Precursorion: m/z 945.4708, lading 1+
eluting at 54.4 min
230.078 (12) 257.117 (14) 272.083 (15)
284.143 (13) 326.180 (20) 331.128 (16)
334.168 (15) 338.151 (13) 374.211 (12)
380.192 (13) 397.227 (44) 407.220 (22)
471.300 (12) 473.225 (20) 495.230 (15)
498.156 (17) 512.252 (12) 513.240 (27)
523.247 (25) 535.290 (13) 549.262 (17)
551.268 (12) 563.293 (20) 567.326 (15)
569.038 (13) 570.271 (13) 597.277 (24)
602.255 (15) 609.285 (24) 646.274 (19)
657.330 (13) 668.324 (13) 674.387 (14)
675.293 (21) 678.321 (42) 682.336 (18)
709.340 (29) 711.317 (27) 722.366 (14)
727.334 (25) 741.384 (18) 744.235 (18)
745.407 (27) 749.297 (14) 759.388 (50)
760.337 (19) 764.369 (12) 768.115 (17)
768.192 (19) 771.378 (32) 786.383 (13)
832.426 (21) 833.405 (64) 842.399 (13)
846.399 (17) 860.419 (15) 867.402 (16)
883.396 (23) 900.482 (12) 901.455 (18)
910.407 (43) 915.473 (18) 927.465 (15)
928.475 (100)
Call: WPIDGGTSL [high, 99%]
Modified residues: none; Monoisotopic mass: 944.4603 Da; Mass error: +3.4 ppm; Matched intensity: 27%; Bond coverage: 5 of 8; Precursor neutral mass: 944.464 Da; Order taken from the database: G5-T7, S8-L9
Fragment assignments:
m/z 549.26: y6+
m/z 759.39: y8+
m/z 284.14: b2+
m/z 397.23: b3+
m/z 512.25: b4+
m/z 727.33: b7+
m/z 741.38: y8-H2O+
m/z 551.27: b5-H2O+
m/z 709.34: b7-H2O+
m/z 927.47: parent-H2O+
m/z 928.48: parent-NH3+
m/z 230.08: internal DGG
m/z 331.13: internal DGGT

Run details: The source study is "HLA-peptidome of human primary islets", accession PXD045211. The biological source of the sample is Homo sapiens. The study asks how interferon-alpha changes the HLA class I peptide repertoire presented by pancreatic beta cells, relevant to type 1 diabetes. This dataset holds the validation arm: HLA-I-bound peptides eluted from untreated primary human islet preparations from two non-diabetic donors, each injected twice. Experimental condition: material: pancreatic islets; clinical group: non-diabetic donor; treatment: none (untreated); extract: HLA class I-bound peptides (W6/32 immunoprecipitation). Enzyme: none (no digestion step). Instrument of acquisition: timsTOF SCP.